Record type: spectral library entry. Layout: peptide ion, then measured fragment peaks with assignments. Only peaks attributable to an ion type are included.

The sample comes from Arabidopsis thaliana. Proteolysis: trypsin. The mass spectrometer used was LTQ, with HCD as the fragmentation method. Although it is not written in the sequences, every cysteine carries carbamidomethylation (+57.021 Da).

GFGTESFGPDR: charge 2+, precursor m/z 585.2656
(120.081, 85) [immonium F]
(175.120, 68) [y1]
(177.102, 100) [a2]
(205.097, 37) [b2]
(444.219, 37) [y4]
(591.288, 22) [y5]
(678.316, 43) [y6]
(965.429, 31) [y9]
Certainty: 0.99